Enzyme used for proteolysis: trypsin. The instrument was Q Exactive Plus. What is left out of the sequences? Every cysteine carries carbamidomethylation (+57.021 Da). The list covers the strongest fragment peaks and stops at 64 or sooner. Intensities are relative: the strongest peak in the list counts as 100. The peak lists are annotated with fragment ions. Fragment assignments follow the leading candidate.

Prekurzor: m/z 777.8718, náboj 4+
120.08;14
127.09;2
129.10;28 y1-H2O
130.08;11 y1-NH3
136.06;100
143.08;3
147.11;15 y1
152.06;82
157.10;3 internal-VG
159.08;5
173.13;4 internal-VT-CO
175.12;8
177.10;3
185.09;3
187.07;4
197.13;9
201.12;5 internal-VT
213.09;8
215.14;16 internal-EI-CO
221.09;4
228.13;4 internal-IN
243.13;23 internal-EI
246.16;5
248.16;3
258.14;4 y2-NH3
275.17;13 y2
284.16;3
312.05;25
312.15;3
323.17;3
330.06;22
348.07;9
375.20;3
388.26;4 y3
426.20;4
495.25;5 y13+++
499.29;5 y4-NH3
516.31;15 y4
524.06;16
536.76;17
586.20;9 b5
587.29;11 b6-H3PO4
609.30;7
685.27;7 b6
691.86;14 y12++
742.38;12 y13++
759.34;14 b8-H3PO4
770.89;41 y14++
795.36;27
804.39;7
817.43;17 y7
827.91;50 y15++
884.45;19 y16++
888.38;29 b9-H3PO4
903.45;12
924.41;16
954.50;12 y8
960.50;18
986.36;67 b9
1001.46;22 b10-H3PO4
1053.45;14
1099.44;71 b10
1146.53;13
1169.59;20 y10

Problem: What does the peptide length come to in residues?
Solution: Peptide length = 28 residues.

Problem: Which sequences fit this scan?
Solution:
#1 [-17.0265]-QGS[+79.9663]LHVGDEILEINGTNVTNHSVDQLQK | 99%

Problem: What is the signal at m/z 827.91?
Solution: At m/z 827.91 the ion is y15++, which denotes the last 15 residues (NGTNVTNHSVDQLQK), charge 2+.